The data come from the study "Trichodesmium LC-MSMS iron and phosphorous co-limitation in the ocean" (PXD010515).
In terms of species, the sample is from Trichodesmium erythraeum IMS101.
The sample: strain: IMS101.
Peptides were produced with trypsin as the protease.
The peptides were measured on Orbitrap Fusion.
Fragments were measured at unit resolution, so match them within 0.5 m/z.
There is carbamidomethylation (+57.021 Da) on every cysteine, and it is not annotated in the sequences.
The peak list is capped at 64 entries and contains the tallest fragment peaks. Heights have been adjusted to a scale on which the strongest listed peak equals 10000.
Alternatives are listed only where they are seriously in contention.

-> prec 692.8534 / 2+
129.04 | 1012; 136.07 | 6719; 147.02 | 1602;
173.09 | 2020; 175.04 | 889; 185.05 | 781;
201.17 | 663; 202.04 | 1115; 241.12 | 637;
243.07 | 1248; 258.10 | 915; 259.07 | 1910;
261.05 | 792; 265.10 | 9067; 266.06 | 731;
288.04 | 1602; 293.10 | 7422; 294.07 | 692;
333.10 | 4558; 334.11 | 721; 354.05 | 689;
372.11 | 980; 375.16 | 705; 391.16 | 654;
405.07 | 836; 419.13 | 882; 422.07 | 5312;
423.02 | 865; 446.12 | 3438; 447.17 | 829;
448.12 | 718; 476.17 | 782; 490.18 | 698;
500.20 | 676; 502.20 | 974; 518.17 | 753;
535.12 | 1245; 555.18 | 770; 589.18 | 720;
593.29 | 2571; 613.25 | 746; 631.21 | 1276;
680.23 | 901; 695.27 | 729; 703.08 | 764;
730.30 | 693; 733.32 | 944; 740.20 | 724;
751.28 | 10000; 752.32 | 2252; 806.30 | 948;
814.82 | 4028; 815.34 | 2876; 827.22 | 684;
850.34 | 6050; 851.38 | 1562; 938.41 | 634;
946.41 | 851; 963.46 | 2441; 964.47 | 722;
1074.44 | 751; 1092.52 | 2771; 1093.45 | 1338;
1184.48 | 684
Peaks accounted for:
m/z 147.02: y1 +K
m/z 333.10: y3 +GE
m/z 446.12: y4 +I
m/z 593.29: y5 +F
m/z 751.28: y7 +GT
m/z 850.34: y8 +V
m/z 963.46: y9 +L
m/z 1092.52: y10 +E
m/z 293.10: b2 +YE
m/z 422.07: b3 +E
m/z 535.12: b4 +L
m/z 129.04: y1-H2O
m/z 258.10: y2-H2O
m/z 259.07: y2-NH3
m/z 733.32: y7-H2O
m/z 946.41: y9-NH3
m/z 1074.44: y10-H2O
m/z 405.07: b3-NH3
m/z 518.17: b4-NH3
m/z 265.10: a2
m/z 423.02: b3 isotope
m/z 447.17: y4 isotope
m/z 752.32: y7 isotope
m/z 851.38: y8 isotope
m/z 964.47: y9 isotope
m/z 1093.45: y10 isotope
Interpretation: YEELVGTFIGEK
Posterior probability: 99%
Mass error: +0.0 ppm
Cleavages seen: 8 of 11
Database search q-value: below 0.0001
Organism: Trichodesmium erythraeum
Observed mass: 1383.692 Da